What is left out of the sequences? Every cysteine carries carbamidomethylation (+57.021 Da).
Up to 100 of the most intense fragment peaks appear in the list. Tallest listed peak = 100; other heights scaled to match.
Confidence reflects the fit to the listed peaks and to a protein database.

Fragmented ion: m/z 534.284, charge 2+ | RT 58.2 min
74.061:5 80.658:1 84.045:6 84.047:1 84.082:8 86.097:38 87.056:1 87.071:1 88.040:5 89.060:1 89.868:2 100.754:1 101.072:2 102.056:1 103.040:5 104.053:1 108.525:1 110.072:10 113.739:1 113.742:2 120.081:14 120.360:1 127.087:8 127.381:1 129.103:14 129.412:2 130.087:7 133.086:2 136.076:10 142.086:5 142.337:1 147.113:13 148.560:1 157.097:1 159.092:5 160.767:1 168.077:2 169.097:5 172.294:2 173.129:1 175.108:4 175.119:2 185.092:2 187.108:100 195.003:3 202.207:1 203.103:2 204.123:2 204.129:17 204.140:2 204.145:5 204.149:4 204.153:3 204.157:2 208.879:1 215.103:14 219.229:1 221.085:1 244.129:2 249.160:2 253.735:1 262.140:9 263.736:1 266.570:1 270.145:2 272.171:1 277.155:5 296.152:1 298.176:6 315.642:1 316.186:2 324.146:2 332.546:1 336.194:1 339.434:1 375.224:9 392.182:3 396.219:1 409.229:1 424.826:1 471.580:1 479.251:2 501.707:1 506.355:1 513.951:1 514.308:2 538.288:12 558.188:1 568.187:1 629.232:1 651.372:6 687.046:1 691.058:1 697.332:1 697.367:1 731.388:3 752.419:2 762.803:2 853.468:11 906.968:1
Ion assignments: 74.061 -> imm T | 84.082 -> imm K-NH3 | 86.097 -> imm L/I | 88.040 -> a1 | 129.103 -> y1-H2O | 130.087 -> y1-NH3 | 136.076 -> imm Y | 147.113 -> y1 | 175.108 -> internal TT-CO | 185.092 -> internal TT-H2O | 187.108 -> a2 | 203.103 -> internal TT | 215.103 -> b2 | 244.129 -> y2-H2O | 249.160 -> internal IY-CO | 262.140 -> y2 | 277.155 -> internal IY | 298.176 -> internal TTI-H2O | 316.186 -> internal TTI | 375.224 -> y3 | 392.182 -> internal YLD | 479.251 -> internal TTIY | 538.288 -> y4 | 651.372 -> y5 | 752.419 -> y6 | 853.468 -> y7
Leading candidate: DVTTIYLDK
Assignment confidence: 0.99
Modified residues: none | Molecular formula: C48H78N10O17 | Calculated monoisotopic mass: 1066.5546 Da | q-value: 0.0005 | Precursor neutral mass: 1066.553 Da

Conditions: Digested with trypsin. The experiment used Q Exactive as its mass spectrometer.